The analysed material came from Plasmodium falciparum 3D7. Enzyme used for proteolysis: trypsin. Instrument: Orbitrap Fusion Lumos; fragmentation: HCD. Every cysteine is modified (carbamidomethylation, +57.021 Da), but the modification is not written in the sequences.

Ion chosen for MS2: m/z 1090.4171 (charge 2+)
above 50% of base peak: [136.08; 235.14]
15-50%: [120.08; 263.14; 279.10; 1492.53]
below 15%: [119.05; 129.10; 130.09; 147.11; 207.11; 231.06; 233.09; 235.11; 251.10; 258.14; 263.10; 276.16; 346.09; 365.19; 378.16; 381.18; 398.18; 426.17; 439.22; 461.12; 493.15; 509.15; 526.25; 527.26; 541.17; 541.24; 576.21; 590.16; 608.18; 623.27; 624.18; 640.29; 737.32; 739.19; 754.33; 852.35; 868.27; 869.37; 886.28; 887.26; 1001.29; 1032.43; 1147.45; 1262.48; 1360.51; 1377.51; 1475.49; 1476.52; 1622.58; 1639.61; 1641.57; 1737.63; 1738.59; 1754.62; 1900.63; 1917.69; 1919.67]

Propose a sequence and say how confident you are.
YVYDFDDDDYDNNSYEK
Reliability: 0.99

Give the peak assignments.
120.08 F immonium
129.10 y1-H2O
130.09 y1-NH3
136.08 Y immonium
147.11 y1
233.09 SY-H2O internal
235.11 DF-CO internal
235.14 a2
251.10 SY internal
258.14 y2-H2O
263.10 DF internal
263.14 b2
276.16 y2
279.10 YD internal
346.09 DDD internal
426.17 YDF internal
439.22 y3
461.12 DDDD internal
493.15 DFDD internal
526.25 y4
623.27 y5-NH3
640.29 y5
754.33 y6
869.37 y7
1032.43 y8
1147.45 y9
1262.48 y10
1377.51 y11
1475.49 y12-NH3
1492.53 y12
1622.58 y13-NH3
1639.61 y13
1754.62 y14
1917.69 y15

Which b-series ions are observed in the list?
b2.

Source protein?
Serine-repeat antigen protein 6 (SERA6, Q9TY96), residues 562 to 578.

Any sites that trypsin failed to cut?
It has none.